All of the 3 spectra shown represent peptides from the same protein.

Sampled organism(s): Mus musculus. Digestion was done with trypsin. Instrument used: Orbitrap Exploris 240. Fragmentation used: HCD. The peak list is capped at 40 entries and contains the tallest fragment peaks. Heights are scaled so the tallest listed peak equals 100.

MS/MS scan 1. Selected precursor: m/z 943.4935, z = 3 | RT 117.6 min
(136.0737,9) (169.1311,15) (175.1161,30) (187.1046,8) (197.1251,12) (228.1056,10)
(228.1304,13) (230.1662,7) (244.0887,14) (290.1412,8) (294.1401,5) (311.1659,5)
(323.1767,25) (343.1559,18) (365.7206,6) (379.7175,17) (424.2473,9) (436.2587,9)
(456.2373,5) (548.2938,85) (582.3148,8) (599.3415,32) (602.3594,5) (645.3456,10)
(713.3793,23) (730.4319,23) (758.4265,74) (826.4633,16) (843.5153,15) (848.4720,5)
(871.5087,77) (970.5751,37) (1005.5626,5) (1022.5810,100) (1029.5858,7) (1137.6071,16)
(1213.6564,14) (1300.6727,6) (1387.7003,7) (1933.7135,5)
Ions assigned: [(175.1161, "y1 +R"), (290.1412, "y2 +N[Deamidated]"), (599.3415, "y5 +PVL"), (713.3793, "y6 +N"), (826.4633, "y7 +L"), (1022.5810, "y9 +PV"), (1137.6071, "y10 +D"), (1300.6727, "y11 +Y"), (1387.7003, "y12 +S"), (548.2938, "b3 +[TMT6plex]-FGN"), (645.3456, "b4 +P"), (758.4265, "b5 +L"), (871.5087, "b6 +L"), (970.5751, "b7 +V"), (1213.6564, "b9 +QD"), (582.3148, "y5-17"), (1005.5626, "y9-17"), (730.4319, "a5"), (843.5153, "a6"), (169.1311, "int PV-28"), (197.1251, "int PV"), (228.1304, "int VQ"), (244.0887, "int QD"), (311.1659, "int NPV"), (343.1559, "int VQD"), (424.2473, "int PVLN"), (456.2373, "int LVQD"), (136.0737, "imm Y"), (230.1662, "cleaved tag")]
Proposed peptides: {"[TMT6plex]-FGNPLLVQDVESYDPVLNPVLN[Deamidated]R": "confident"}

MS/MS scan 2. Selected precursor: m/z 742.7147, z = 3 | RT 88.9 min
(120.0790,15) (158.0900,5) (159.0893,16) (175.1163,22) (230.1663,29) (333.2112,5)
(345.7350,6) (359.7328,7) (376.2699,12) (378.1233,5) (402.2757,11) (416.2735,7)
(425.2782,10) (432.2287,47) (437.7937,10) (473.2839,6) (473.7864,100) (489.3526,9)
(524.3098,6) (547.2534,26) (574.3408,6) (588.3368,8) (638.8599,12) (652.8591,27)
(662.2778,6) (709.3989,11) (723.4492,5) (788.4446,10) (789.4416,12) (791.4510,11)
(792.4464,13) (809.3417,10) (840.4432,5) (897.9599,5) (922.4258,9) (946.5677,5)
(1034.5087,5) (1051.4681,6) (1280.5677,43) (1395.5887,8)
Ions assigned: [(175.1163, "y1 +R"), (432.2287, "y3 +WA"), (547.2534, "y4 +D"), (662.2778, "y5 +D"), (809.3417, "y6 +F"), (922.4258, "y7 +I"), (1051.4681, "y8 +E"), (1280.5677, "y10 +TQ"), (1395.5887, "y11 +N[Deamidated]"), (359.7328, "b2(2+) +[TMT6plex]-MK[TMT6plex]"), (416.2735, "b3(2+) +L"), (946.5677, "b4 +N[Deamidated]"), (473.7864, "b4(2+)"), (524.3098, "b5(2+) +T"), (588.3368, "b6(2+) +Q"), (652.8591, "b7(2+) +E"), (709.3989, "b8(2+) +I"), (840.4432, "b10(2+) +FD"), (897.9599, "b11(2+) +D"), (158.0900, "y1-17"), (333.2112, "a1"), (378.1233, "int FDD"), (120.0790, "imm F"), (159.0893, "imm W"), (230.1663, "cleaved tag")]
Proposed peptides: {"[TMT6plex]-MK[TMT6plex]LN[Deamidated]TQEIFDDWAR": "confident"}

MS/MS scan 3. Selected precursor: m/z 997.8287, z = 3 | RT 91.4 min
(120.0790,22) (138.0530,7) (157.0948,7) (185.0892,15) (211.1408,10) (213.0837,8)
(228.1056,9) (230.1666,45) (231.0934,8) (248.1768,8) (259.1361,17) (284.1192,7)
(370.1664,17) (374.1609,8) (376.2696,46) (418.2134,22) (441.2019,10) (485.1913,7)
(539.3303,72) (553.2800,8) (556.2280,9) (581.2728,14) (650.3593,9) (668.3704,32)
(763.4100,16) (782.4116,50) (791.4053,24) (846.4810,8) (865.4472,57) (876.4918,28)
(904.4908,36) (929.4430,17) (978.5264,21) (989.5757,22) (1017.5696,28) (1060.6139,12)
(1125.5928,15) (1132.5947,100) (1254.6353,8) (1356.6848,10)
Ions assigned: [(376.2696, "y1 +K[TMT6plex]"), (539.3303, "y2 +Y"), (668.3704, "y3 +E"), (782.4116, "y4 +N"), (929.4430, "y5 +M[Oxidation]"), (418.2134, "b3 +FNR"), (581.2728, "b4 +Y"), (791.4053, "b6 +PL"), (904.4908, "b7 +I"), (1017.5696, "b8 +I"), (1132.5947, "b9 +D"), (650.3593, "y3-18"), (865.4472, "y5-64"), (978.5264, "y6-64"), (1125.5928, "y7-64"), (1254.6353, "y8-64"), (553.2800, "a4"), (763.4100, "a6"), (876.4918, "a7"), (989.5757, "a8"), (157.0948, "int PS-28"), (185.0892, "int PS"), (211.1408, "int PL"), (213.0837, "int DP"), (231.0934, "int TE"), (370.1664, "int PSGQ"), (441.2019, "int PSGQA"), (120.0790, "imm F"), (230.1666, "cleaved tag")]
Proposed peptides: {"FNRYPLIIDPSGQATEFIM[Oxidation]NEYK[TMT6plex]": "confident"}

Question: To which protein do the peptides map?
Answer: Cytoplasmic dynein 1 heavy chain 1 (Dync1h1, Q9JHU4).